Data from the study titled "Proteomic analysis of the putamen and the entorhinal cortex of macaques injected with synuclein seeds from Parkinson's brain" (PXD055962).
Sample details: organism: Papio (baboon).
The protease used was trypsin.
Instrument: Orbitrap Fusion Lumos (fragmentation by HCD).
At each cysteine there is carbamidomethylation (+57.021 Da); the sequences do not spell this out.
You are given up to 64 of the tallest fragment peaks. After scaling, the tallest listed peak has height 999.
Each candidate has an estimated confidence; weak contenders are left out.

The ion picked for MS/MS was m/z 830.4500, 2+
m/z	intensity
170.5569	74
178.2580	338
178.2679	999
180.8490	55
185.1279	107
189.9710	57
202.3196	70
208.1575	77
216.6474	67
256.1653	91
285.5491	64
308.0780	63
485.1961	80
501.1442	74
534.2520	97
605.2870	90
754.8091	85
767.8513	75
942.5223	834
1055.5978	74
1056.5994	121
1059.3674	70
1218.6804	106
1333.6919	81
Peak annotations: 942.5223 (y8+), 1055.5978 (y9+ +I), 1218.6804 (y10+ +Y), 1333.6919 (y11+ +D), 185.1279 (b2+ +IA), 256.1653 (b3+ +A), 605.2870 (b6+ +ADY)
Peptide: IAAADYIPTVEDILR
Estimated confidence: good
Modifications: none | Chemical formula: C75H122N18O24 | Calculated mass: 1658.8879 Da | Matched intensity: 36% | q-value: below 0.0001 | Protein: Guanine nucleotide-binding protein G(z) subunit alpha (GNAZ, A0A096NRB0) | Measured neutral mass: 1658.885 Da | Stretches of unproven order: I1-A2, P8-R15